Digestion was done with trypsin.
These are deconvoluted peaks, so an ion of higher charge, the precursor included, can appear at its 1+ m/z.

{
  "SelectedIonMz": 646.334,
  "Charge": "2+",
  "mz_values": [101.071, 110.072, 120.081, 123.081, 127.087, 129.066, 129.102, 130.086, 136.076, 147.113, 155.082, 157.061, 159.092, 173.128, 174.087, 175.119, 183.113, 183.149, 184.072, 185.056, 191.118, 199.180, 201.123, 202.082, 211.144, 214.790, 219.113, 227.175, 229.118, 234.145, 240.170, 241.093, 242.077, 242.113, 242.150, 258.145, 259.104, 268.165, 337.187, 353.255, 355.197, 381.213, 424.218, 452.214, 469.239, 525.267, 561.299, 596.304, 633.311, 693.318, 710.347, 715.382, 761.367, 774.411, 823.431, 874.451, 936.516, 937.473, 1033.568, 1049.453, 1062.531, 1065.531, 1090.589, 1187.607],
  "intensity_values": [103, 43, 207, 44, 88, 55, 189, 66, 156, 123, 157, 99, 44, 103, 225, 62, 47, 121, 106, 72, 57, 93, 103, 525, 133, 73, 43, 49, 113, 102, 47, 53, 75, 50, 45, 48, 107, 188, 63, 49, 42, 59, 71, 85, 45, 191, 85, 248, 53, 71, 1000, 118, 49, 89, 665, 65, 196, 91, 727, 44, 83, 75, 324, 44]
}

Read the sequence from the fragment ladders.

The precursor has m/z 646.334 and charge 2+, which gives a neutral mass of 1290.653 Da.

With water plus a proton (19.018) as the starting point, the y ladder from the C-terminus reads:
y1 147.113: +128.095 = K
y2 234.145: +87.032 = S
y3 381.213: +147.068 = F
y5 525.267: +144.054 = possibly G + S
y6 596.304: +71.037 = A
y7 710.347: +114.043 = N
y8 823.431: +113.084 = L/I
y9 936.516: +113.085 = L/I
y10 1033.568: +97.052 = P
y11 1090.589: +57.021 = G
Between the last y ion and the whole peptide (MH+): 201.07 = possibly N + S

b series, read from the N-terminus, beginning at a proton (1.007):
b2 202.082: +201.075 = possibly N + S
b3 259.104: +57.022 = G
b5 469.239: +210.135 = possibly L/I + P

Reading, N- to C-terminus: (201.075 Da)GPLLNA(144.054 Da)FSK (unresolved stretches are given as masses). I and L are not distinguished.

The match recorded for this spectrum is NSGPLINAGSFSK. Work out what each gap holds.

The gap of 201.075 is NS, calculated 201.075.
The gap of 144.054 is GS, calculated 144.053.
Total: 1290.657 Da calculated, 1290.653 Da from the precursor.

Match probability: 99%
Ion assignments: int AG-CO (101.071), Imm-F (120.081), int GP-CO (127.087), int AG (129.066), y1-H2O (129.102), y1-NH3 (130.086), y1 (147.113), int GP (155.082), a2 (174.087), int PL-CO (183.149), b2-H2O (184.072), b2-NH3 (185.056), int LI-CO (199.180), b2 (202.082), int PL (211.144), int LI (227.175), y2 (234.145), b3-H2O (241.093), b3-NH3 (242.077), int SGP (242.113), b3 (259.104), int GPL (268.165), int SGPL (355.197), y3 (381.213), b5-NH3 (452.214), b5 (469.239), y5 (525.267), y6 (596.304), y7-NH3 (693.318), y7 (710.347), y8 (823.431), y9 (936.516), y10 (1033.568), y11 (1090.589)